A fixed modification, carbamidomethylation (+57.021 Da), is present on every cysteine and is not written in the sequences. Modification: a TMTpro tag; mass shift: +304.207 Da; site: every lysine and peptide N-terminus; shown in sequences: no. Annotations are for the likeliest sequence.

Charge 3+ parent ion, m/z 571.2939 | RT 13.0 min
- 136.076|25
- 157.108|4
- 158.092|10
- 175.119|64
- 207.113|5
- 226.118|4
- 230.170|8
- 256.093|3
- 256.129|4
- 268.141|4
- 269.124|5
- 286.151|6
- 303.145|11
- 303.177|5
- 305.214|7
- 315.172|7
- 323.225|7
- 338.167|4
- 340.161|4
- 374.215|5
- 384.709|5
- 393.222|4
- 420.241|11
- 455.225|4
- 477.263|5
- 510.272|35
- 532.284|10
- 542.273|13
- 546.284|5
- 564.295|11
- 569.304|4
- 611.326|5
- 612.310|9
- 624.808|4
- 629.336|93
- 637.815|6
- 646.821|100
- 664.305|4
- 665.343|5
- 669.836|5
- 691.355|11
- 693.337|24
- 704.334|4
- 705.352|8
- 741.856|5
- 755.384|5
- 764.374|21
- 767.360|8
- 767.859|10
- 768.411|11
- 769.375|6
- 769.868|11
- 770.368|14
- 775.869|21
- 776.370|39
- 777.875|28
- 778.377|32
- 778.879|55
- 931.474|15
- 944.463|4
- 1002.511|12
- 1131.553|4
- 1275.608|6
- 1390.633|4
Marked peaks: 136.076 -> immonium Y, 157.108 -> y1-H2O, 158.092 -> y1-NH3, 175.119 -> y1, 256.129 -> internal PGT, 286.151 -> y2-NH3, 303.177 -> y2, 305.214 -> cleaved tag, 315.172 -> y6++, 374.215 -> y3, 384.709 -> y7-NH3++, 393.222 -> y7++, 420.241 -> b1, 455.225 -> internal PGTAQ, 477.263 -> b2, 510.272 -> y9++, 532.284 -> y5, 542.273 -> b7++, 546.284 -> b3-H2O, 564.295 -> b3, 611.326 -> y6-H2O, 612.310 -> y6-NH3, 629.336 -> y6, 637.815 -> y12-H2O++, 646.821 -> y12++, 665.343 -> a4, 669.836 -> b10++, 693.337 -> b4, 705.352 -> b11++, 764.374 -> b5, 768.411 -> y7-NH3, 769.375 -> b12++, 931.474 -> y8-NH3, 1002.511 -> y9-NH3, 1131.553 -> y10-NH3, 1275.608 -> y12-NH3
Leading candidate: DGSEAYRPGTAQR
Confidence: 99%
Modified residues: only the fixed ones | Chemical formula: C65[13C]7H115N21[15N]2O25 | Theoretical neutral mass: 1710.8610 Da | Matched intensity: 64% | Bond coverage: 11 of 12 | Organism: Rattus norvegicus | Stretches of unproven order: G9-T10

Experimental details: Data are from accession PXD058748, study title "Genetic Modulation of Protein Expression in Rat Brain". Sample from Rattus norvegicus. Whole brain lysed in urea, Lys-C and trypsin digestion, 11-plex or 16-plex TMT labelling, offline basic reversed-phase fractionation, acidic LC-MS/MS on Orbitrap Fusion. Recorded for this sample: material: whole brain. Enzyme used for proteolysis: trypsin. These are HCD spectra acquired on Orbitrap Fusion.